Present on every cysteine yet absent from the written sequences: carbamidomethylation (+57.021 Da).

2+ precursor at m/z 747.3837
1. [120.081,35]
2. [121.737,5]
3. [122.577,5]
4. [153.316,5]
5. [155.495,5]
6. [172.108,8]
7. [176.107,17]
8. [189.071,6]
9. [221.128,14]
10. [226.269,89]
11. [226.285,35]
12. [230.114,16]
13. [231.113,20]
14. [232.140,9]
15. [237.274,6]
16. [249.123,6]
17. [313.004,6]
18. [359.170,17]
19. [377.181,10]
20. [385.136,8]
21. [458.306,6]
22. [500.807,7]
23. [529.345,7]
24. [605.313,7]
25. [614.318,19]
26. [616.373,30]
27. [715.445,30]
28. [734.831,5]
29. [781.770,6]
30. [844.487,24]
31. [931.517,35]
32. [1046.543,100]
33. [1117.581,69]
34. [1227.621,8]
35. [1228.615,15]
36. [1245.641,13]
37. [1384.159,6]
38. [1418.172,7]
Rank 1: FTQAN(deam)SEVSALLGR
Probability correct: 99%
PTMs: deamidation on N5; Elemental formula: C64H104N18O23; Calculated mass: 1492.7522 Da; Precursor mass error: +0.5 ppm; Intensity explained: 68%; Cleavages seen: 10 of 13; Protein's organism: Chlamydomonas reinhardtii; Precursor neutral mass: 1492.753 Da; Order not shown by the fragments: F1-T2, G13-R14
Fragment ions:
  120.081 Imm-F
  221.128 a2+
  230.114 internal TQ
  231.113 b2-H2O+
  232.140 y2+
  249.123 b2+
  359.170 b3-H2O+
  377.181 b3+
  458.306 y4+
  529.345 y5+
  614.318 y12-H2O++
  616.373 y6+
  715.445 y7+
  844.487 y8+
  931.517 y9+
  1046.543 y10+
  1117.581 y11+
  1227.621 y12-H2O+
  1228.615 y12-NH3+
  1245.641 y12+

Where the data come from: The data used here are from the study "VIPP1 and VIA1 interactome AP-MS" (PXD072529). Organisms in this study: Synechocystis sp. PCC 6803 and Chlamydomonas reinhardtii. Digitonin lysis, anti-VIPP1 (Protein A Dynabeads) or anti-FLAG M2 immunoprecipitation, SDS-PAGE, in-gel reduction, alkylation and trypsin digestion; nano-LC C18 with Orbitrap Exploris 480 FAIMS DDA or Orbitrap Astral DIA. Peptides were generated by digestion with trypsin. The data were collected using HCD fragmentation.